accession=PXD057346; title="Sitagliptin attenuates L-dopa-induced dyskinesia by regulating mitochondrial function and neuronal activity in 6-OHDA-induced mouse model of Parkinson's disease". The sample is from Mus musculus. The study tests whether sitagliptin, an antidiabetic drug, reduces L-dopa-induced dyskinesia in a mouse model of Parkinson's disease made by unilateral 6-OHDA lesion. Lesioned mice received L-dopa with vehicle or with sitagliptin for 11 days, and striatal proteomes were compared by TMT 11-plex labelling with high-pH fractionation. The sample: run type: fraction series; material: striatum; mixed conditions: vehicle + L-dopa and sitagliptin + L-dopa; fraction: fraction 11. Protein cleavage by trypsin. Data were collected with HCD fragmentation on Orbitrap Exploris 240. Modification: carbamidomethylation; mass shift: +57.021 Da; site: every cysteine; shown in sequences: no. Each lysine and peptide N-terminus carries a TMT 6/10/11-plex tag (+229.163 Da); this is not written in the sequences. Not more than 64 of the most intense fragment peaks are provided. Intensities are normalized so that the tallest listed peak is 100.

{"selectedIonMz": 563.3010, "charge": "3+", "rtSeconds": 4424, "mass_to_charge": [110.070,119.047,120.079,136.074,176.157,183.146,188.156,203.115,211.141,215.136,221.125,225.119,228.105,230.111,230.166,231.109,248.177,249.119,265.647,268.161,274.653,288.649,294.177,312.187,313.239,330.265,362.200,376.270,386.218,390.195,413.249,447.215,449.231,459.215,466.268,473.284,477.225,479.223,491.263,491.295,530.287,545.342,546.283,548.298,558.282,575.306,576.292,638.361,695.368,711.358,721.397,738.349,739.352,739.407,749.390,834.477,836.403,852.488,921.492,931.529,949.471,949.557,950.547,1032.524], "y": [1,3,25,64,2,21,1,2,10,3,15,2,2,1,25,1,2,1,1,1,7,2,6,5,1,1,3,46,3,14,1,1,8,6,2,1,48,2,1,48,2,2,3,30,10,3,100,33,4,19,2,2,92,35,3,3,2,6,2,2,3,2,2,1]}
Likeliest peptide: CSVYPLTFDK [confident]
Formula: C72[13C]8H124N14[15N]2O21S | Monoisotopic mass: 1686.9057 Da | Mass error: -14.5 ppm | Backbone bonds with an ion: 9 of 9 | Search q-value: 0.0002 | Protein match: Guanine nucleotide-binding protein subunit beta-5 (Gnb5, P62881) | Observed mass: 1686.881 Da | Order not fixed by the main ion series: none
Annotated peaks: y1 376.270 | y2 491.295 | y3 638.361 | y4 739.407 | y5 852.488 | b1 390.195 | b2 477.225 | b3 576.292 | b4 739.352 | b5 836.403 | y2-H2O 473.284 | y4-H2O 721.397 | y5-H2O 834.477 | y6-H2O 931.529 | y6-H2O++ 466.268 | b2-H2O 459.215 | b3-H2O 558.282 | b7-H2O 1032.524 | a1 362.200 | a2 449.231 | a3 548.298 | a4 711.358 | int(PL-CO) 183.146 | int(PL) 211.141 | int(LT) 215.136 | int(TF-CO) 221.125 | int(TF-H2O) 231.109 | int(TF) 249.119 | int(PLT-H2O) 294.177 | int(PLT) 312.187 | int(SVYP) 447.215 | imm. F 120.079 | imm. Y 136.074 | intact tag 230.166